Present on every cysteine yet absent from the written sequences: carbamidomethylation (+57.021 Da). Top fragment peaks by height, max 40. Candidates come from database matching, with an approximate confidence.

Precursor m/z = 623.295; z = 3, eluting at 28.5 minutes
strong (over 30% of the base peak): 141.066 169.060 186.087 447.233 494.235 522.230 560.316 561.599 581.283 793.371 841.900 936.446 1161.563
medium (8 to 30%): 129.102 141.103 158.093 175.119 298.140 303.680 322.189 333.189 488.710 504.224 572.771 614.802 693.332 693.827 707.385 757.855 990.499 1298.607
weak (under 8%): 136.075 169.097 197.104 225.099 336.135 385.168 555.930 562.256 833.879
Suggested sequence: ANPAESHPQNDFINSAR
Confidence: confident, 99%
Alternatives: none
Modified residues: none | Elemental formula: C78H118N26O28 | Monoisotopic mass: 1866.8609 Da | Matched intensity: 73% | Measured neutral mass: 1866.863 Da | Residues whose order the peaks leave open: A1-N2, S6-H7, P8-Q9, N10-D11, S15-A16
Fragment assignments: 141.103 int. PA-CO; 158.093 a2; 169.060 b2-NH3; 169.097 int. PA; 175.119 y1; 186.087 b2; 197.104 int. SH-CO; 225.099 int. SH; 298.140 int. PAE; 333.189 y3; 447.233 y4; 522.230 int. PAESH; 560.316 y5; 561.599 y15^3; 572.771 y10-NH3^2; 581.283 y10^2; 693.332 y12^2; 707.385 y6; 757.855 y13^2; 793.371 y14^2; 841.900 y15^2; 936.446 y8; 1161.563 y10

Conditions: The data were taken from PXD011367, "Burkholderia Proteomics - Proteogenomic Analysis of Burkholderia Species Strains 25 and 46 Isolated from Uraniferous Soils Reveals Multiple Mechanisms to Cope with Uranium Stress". In terms of species, the sample is from Burkholderia sp. H5.7(2011). Proteolytic enzyme: trypsin. Mass spectrometer used: Q Exactive.